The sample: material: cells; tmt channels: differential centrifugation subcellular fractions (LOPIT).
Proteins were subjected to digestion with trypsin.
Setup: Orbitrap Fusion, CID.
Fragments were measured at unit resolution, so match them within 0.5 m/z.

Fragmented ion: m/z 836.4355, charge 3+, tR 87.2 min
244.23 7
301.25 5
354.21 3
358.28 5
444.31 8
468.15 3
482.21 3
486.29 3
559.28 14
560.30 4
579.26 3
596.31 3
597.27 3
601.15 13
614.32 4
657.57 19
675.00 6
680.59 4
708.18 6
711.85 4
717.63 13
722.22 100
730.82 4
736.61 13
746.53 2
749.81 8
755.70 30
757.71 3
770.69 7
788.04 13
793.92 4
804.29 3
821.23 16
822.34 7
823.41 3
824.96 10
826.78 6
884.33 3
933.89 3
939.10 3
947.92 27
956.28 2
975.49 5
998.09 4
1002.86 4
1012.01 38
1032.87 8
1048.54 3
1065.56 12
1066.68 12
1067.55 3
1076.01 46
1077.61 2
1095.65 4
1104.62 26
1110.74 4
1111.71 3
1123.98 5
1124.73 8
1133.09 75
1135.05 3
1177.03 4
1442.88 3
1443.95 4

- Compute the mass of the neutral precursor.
  Taking the proton mass 1.00728 off the m/z and then multiplying by 3 gives 2506.285 Da.

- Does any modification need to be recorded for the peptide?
  Yes - a TMT 6/10/11-plex tag on the N-terminus and a TMT 6/10/11-plex tag on K6.

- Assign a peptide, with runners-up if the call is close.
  {"[+229.1629]-VDDHFK[+229.1629]LEPEPQQQGGPQ": "99%"}

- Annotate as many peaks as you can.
  b8 2+: 722.22
b14 2+: 1076.01
b13 2+: 1012.01
b16 3+: 755.70
b12 2+: 947.92
b7 2+: 657.57
y8-H2O: 821.23
b3: 559.28
b14 3+: 717.63
b15 3+: 736.61
b6 2+: 601.15
b17 3+: 788.04
y10: 1065.56
b16-H2O 3+ or b16-NH3 3+: 749.81
b2: 444.31
y8-H2O M+1: 822.34
y2: 244.23
b9 2+: 770.69
y4: 358.28
b3 M+1: 560.30
y6: 614.32
b8 M+1: 1443.95
b8: 1442.88
y5: 486.29
y6-H2O: 596.31
y10-NH3: 1048.54

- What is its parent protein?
  T-complex protein 1 subunit alpha (PAPYR_5916, A0ABQ8UGI0), residues 916 to 933.